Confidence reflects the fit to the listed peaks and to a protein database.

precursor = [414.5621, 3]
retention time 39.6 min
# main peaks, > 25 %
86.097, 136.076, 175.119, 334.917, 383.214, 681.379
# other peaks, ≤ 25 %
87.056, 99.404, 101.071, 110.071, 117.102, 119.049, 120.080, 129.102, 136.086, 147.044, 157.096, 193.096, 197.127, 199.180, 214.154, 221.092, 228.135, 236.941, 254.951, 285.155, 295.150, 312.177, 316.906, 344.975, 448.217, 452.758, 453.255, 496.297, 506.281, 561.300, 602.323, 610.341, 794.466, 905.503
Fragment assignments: {"175.119": "y1 +R", "312.177": "y2 +H", "383.214": "y3 +A", "496.297": "y4 +I", "610.341": "y5 +N", "681.379": "y6 +A", "794.466": "y7 +L", "221.092": "b2 +YG", "448.217": "b4 +VQ", "561.300": "b5 +L", "295.150": "y2-NH3", "905.503": "y8-NH3", "453.255": "y8-NH3^2", "193.096": "a2", "129.102": "internal GV-CO", "157.096": "internal GV", "228.135": "internal VQ", "285.155": "internal GVQ", "86.097": "L/I immonium", "87.056": "N immonium", "101.071": "Q immonium", "110.071": "H immonium", "136.076": "Y immonium"}
Proposed peptide: YGVQLANIAHR 0.99
Modified residues: none | Calculated monoisotopic mass: 1240.6677 Da | Error: -2.6 ppm | Neutral mass: 1240.664 Da | Order not shown by the fragments: Y1-G2, V3-Q4

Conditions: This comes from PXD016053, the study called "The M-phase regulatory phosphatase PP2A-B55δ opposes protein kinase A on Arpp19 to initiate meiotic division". The sample was obtained from Xenopus laevis. Protease used: trypsin. MS used: Q Exactive Plus.